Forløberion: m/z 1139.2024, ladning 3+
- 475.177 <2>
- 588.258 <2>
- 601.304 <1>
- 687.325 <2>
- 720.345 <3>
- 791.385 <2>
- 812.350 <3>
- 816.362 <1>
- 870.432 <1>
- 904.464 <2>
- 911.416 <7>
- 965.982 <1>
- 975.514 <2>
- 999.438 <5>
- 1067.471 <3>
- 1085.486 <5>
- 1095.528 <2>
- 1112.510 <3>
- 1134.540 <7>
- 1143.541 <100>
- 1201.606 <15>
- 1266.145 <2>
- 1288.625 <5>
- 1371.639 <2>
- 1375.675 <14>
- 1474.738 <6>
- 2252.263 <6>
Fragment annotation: 475.18 is b_4; 588.26 is b_5; 601.30 is y_11²⁺; 687.33 is b_6; 720.35 is y_6; 791.39 is y_7; 816.36 is b_7; 904.46 is y_8; 975.51 is y_9; 999.44 is b_9-H2O; 1112.51 is b_10-H2O; 1134.54 is y_22-H2O²⁺; 1143.54 is y_22²⁺; 1201.61 is y_11; 1288.63 is y_12; 1375.68 is y_13; 1474.74 is y_14
Peptide call: SEEEIVENSIPPNSATDEVSSPEALASEEVEK, 90%
Elemental formula: C142H227N35O62; Matched intensity: 84%; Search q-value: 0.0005; Observed mass: 3414.585 Da

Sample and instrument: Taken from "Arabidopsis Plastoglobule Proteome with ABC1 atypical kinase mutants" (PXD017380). The analysed material came from Arabidopsis thaliana. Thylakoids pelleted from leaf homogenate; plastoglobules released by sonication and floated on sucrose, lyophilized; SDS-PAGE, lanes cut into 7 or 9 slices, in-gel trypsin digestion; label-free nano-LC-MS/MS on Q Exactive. The sample: strain: Col-0; time: 2.5 weeks growth; medium: soil, 16 hour photoperiod. Digested with trypsin. The peptides were measured on Q Exactive.